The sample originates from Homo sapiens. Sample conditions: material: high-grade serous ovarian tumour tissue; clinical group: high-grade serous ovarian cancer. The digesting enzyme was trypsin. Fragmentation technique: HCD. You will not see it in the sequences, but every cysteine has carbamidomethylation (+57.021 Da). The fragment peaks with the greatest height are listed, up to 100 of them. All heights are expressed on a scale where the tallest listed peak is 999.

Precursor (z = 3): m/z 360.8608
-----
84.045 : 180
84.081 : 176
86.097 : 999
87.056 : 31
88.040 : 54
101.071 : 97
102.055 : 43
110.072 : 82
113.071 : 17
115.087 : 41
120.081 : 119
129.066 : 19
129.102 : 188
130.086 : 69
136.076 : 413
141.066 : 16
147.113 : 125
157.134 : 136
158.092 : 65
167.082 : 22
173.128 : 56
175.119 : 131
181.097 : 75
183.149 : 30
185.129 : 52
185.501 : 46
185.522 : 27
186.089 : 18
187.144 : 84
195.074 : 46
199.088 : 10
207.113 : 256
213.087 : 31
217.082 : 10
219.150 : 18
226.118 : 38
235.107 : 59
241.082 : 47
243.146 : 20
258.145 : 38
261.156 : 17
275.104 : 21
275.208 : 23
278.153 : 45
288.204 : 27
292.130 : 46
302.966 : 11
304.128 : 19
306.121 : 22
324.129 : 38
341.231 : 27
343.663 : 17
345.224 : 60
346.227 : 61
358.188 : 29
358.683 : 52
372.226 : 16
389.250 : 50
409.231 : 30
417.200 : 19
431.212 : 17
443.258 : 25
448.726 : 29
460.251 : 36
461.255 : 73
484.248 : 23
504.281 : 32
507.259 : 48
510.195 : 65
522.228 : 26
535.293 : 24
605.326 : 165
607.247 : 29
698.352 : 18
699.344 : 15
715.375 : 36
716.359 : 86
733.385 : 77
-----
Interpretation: LAYQTDNKK
Posterior probability: 99%
Could also be: nothing close
Chemical formula: C47H77N13O16; Theoretical neutral mass: 1079.5611 Da; Share of listed intensity explained: 65%; Source protein: Tetratricopeptide repeat protein 19, mitochondrial (TTC19, Q6DKK2); Protein positions: 125-133; Protein's organism: Homo sapiens; Measured neutral mass: 1079.561 Da; Order not fixed by the main ion series: none
Assignments: 84.045 [Imm-Q-NH3], 84.081 [Imm-K-NH3], 86.097 [Imm-L/I], 87.056 [Imm-N], 88.040 [Imm-D], 101.071 [Imm-Q], 129.102 [y1-H2O], 130.086 [y1-NH3], 136.076 [Imm-Y], 147.113 [y1], 157.134 [a2], 185.129 [b2], 207.113 [internal-AY-CO], 217.082 [internal-TD], 235.107 [internal-AY], 243.146 [internal-NK], 275.208 [y2], 292.130 [internal-YQ], 358.188 [y6-H2O²⁺], 358.683 [y6-NH3²⁺], 372.226 [y3-NH3], 389.250 [y3], 448.726 [y7²⁺], 484.248 [y8²⁺], 504.281 [y4], 605.326 [y5], 715.375 [y6-H2O], 716.359 [y6-NH3], 733.385 [y6]